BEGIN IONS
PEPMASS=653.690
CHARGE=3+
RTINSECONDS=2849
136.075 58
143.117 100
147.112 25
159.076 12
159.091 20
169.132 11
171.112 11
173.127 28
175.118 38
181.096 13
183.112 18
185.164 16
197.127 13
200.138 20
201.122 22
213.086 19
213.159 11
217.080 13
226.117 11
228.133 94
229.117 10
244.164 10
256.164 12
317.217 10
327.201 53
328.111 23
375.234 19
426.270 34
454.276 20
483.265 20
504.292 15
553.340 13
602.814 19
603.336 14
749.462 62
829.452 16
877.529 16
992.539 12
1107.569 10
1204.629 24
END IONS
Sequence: (cam)-LGVVIDTPDDGAPVVHAVK
Estimated confidence: very likely
Calculated monoisotopic mass: 1958.0473 Da
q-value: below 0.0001
Protein: PDZ domain-containing protein (PHATRDRAFT_47657, B7G4F8)
Organism: Phaeodactylum tricornutum
Residues the ladder does not order: I5-T7, G11-A12, P13-V14, A17-V18
Fragment matches:
mz,ion
143.117,a1
147.112,y1
169.132,internal-PV-CO
171.112,b1
185.164,internal-VI-CO
197.127,internal-PV
200.138,a2
201.122,internal-ID-CO
213.086,internal-PD
213.159,internal-VI
217.080,internal-DT
226.117,internal-GAP
228.133,b2
229.117,internal-ID
256.164,internal-GVV
317.217,y3
327.201,b3
328.111,internal-PDD
375.234,y7++
426.270,b4
454.276,y4
504.292,internal-PVVHA
553.340,y5
602.814,y12++
749.462,y7
877.529,y9
992.539,y10
1107.569,y11
1204.629,y12

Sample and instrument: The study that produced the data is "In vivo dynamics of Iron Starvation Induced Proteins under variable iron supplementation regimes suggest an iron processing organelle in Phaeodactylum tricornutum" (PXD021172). This one is from Phaeodactylum tricornutum. Sample details: material: cells. Cleaved with trypsin. Measurements were performed with Q Exactive Plus as the instrument.